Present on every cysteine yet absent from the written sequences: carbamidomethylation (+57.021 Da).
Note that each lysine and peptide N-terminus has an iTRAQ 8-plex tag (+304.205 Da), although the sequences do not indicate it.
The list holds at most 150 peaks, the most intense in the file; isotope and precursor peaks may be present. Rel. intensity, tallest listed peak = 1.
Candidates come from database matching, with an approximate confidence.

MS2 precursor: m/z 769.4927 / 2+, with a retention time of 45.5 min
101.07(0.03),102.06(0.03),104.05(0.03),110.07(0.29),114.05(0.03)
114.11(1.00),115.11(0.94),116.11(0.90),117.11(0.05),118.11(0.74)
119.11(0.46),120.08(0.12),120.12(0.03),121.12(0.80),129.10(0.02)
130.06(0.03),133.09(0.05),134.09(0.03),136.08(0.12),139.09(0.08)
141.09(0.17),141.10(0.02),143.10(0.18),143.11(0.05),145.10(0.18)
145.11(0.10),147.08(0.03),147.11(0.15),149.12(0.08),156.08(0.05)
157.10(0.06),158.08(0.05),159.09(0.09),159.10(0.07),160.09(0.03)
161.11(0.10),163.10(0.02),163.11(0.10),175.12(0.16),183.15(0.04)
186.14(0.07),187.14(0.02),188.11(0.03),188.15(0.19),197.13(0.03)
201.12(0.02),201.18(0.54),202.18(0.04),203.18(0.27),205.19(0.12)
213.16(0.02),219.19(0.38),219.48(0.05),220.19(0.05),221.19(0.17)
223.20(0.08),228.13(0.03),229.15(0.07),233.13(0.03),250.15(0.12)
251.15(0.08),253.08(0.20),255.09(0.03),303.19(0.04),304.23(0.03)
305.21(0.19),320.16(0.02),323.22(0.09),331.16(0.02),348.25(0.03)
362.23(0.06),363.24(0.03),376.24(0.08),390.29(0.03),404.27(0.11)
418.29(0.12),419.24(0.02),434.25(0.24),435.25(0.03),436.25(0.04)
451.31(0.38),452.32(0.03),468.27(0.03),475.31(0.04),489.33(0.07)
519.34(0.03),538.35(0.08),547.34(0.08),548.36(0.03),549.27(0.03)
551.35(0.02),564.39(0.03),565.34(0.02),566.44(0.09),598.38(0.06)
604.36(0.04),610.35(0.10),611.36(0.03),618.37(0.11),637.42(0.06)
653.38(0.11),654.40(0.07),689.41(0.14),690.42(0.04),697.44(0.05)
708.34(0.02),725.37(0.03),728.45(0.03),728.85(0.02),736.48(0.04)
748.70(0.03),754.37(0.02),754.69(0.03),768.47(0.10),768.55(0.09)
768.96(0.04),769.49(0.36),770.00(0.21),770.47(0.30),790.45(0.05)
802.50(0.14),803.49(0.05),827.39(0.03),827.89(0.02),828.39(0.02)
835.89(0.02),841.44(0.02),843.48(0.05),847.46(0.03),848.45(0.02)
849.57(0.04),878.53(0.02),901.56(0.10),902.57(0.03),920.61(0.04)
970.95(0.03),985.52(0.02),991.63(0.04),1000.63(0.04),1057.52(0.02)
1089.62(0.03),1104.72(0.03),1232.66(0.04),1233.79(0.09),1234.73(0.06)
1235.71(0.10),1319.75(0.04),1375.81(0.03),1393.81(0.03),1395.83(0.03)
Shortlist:
  ELAALVVSK	firm, 99%
Mods: only the fixed ones
Formula: C56[13C]14H124N16[15N]2O19
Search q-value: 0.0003
Observed mass: 1536.971 Da
Order not fixed by the main ion series: none
Marked peaks:
102.06 imm E
114.11 reporter
115.11 reporter
116.11 reporter
117.11 reporter
118.11 reporter
119.11 reporter
120.12 reporter
121.12 reporter
434.25 b1
435.25 b1 isotope
451.31 y1
452.32 y1 isotope
519.34 a2
538.35 y2
547.34 b2
618.37 b3
637.42 y3
689.41 b4
690.42 b4 isotope
736.48 y4
769.49 prec++
802.50 b5
849.57 y5
901.56 b6
902.57 b6 isotope
920.61 y6
991.63 y7
1000.63 b7
1104.72 y8

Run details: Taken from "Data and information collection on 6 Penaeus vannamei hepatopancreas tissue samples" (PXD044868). Derived from Penaeus vannamei. Sample conditions: material: hepatopancreas; treatment: white spot syndrome virus infection; time: 12 h post infection. The digest was prepared with trypsin. Recorded on Q Exactive HF.